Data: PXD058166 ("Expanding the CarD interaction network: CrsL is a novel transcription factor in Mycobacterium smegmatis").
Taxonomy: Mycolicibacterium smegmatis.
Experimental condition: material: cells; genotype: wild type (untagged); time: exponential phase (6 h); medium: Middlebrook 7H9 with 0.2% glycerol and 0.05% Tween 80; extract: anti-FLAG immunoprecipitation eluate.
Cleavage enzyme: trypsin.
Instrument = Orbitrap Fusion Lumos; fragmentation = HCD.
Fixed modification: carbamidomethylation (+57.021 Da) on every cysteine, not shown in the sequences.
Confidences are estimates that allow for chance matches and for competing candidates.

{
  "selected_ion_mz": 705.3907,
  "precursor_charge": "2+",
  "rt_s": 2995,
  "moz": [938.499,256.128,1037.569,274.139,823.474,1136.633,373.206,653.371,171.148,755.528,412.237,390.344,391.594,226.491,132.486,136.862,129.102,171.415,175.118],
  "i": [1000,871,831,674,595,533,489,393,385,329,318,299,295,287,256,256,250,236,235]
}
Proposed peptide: SSVVVDAVEHLVR, almost certain, 99%
Modified residues: none; Molecular formula: C61H104N18O20; Calculated monoisotopic mass: 1408.7674 Da; Share of listed intensity explained: 70%; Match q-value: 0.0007; Protein: RNA-binding protein KhpA (khpA, I7FJ98); Position in protein: 2-14; Taxon: Mycolicibacterium smegmatis; Neutral mass: 1408.767 Da; Order not fixed by the main ion series: S1-V3, A7-V8, E9-V12
Fragment matches: {"y1": 175.118, "b3-18": 256.128, "b3": 274.139, "b4": 373.206, "y7^2": 412.237, "y5": 653.371, "y7": 823.474, "y8": 938.499, "y9": 1037.569, "y10": 1136.633}